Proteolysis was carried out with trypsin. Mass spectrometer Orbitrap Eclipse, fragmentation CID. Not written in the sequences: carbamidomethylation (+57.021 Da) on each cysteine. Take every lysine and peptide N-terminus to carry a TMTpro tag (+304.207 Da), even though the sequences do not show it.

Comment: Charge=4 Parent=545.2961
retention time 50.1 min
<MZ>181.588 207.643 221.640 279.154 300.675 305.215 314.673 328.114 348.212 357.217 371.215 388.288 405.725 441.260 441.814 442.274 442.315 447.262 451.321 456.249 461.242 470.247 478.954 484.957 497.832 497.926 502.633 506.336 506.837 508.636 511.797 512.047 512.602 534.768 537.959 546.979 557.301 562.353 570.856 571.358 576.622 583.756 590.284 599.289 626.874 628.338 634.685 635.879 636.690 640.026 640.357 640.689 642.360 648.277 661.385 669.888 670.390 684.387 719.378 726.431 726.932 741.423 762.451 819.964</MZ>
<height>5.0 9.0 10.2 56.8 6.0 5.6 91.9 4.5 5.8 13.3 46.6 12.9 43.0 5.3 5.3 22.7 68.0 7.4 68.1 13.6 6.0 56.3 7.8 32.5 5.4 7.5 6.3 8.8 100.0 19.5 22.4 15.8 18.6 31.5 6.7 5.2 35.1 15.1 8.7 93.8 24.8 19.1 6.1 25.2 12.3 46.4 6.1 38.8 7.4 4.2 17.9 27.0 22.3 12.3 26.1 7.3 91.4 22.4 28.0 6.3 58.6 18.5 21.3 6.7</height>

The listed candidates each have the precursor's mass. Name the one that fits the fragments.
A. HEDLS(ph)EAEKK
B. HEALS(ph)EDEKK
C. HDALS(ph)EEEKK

HDALS(ph)EEEKK, choice C. For the b and y ions, the match counts are 8 for A, 9 for B and 17 for C.

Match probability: 99%
Marked peaks:
ion	m/z
y1	451.321
y2^2	442.315
y3^2	506.837
y4^2	571.358
y5^2	635.879
y6^2	719.378
b1	442.274
b1^2	221.640
b2	557.301
b2^2	279.154
b3	628.338
b3^2	314.673
b4	741.423
b4^2	371.215
b7^2	583.756
b8^2	648.277
b9^3	576.622
y3-H2O^2	497.832
y4-H2O^2	562.353
y5-H2O^2	626.874
y6-H3PO4^2	670.390
y7-H3PO4^2	726.932
y8-H3PO4^2	762.451
y9-H3PO4^2	819.964
b5-H3PO4^2	405.725
b6-H3PO4^2	470.247
b7-H3PO4^2	534.768
b8-H3PO4^2	599.289
whole tag	305.215